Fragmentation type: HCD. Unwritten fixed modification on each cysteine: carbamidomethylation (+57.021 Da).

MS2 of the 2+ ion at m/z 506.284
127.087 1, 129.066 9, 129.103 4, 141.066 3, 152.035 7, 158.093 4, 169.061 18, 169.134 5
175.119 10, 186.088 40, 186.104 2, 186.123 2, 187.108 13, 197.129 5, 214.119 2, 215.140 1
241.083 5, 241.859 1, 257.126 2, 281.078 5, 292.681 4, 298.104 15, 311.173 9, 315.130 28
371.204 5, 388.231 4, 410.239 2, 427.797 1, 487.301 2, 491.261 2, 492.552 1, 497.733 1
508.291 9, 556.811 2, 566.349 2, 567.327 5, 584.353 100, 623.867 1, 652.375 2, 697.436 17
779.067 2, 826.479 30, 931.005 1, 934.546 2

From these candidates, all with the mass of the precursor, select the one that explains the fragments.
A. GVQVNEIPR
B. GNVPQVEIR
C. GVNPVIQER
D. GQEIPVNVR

Result: D, GQEIPVNVR.

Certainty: 99%
Fragment annotation: 584.353 -> y5, 186.088 -> b2, 826.479 -> y7, 315.130 -> b3, 169.061 -> b2-17, 697.436 -> y6, 298.104 -> b3-17, 175.119 -> y1, 311.173 -> int. PVN, 197.129 -> int. PV, 567.327 -> y5-17, 169.134 -> int. PV-28, 371.204 -> y3-17, 388.231 -> y3, 158.093 -> a2, 292.681 -> y5^2+, 487.301 -> y4, 214.119 -> int. VN, 410.239 -> int. PVNV, 186.123 -> int. VN-28